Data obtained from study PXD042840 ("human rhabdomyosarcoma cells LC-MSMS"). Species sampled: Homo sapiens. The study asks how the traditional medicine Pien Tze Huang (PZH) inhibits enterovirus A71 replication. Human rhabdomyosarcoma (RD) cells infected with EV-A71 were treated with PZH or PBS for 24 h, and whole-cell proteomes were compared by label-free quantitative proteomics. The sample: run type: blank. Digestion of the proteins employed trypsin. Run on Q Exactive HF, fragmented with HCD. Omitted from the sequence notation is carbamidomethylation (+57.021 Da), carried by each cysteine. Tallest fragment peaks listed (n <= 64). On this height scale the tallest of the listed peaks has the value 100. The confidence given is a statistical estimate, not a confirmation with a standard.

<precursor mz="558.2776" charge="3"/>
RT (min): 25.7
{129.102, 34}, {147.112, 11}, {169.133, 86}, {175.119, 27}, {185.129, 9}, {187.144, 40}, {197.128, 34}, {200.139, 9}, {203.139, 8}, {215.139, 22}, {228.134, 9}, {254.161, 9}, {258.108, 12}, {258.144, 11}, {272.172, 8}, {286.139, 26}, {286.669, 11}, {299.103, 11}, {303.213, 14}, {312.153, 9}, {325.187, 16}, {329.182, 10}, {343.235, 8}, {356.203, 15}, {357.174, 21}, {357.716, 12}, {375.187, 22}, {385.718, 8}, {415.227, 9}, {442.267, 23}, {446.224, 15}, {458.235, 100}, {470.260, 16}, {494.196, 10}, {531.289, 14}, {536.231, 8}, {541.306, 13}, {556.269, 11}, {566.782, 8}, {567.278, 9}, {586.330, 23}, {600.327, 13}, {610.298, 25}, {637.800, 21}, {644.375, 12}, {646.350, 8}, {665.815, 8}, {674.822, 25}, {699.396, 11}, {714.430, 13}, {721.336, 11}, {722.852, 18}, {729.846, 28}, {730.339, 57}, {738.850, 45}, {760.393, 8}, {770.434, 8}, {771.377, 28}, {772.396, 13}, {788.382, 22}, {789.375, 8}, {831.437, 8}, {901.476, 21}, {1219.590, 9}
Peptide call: PVQESSTDDKKPGER
Confidence: 99%
PTMs: none
Elemental formula: C68H113N21O28
Calculated monoisotopic mass: 1671.8064 Da
Precursor error: +2.7 ppm
Backbone bonds with an ion: 10 of 14
Protein: Signal peptidase complex subunit 1 (SPCS1, Q9Y6A9)
Position in protein: 146-160
Order taken from the database: S6-D8, P12-E14
Peak annotations:
ion	m/z
a2	169.13
y1	175.12
b2	197.13
internal VQ-CO	200.14
internal VQ	228.13
internal QE	258.11
b3	325.19
internal VQE	357.17
y6^2	357.72
y7^2	415.23
y4	458.24
y10^2	566.78
y5	586.33
y11^2	610.30
y12-H2O^2	665.82
y12^2	674.82
y6	714.43
y13-H2O^2	729.85
y13-NH3^2	730.34
y13^2	738.85
y14^2	788.38
y11	1219.59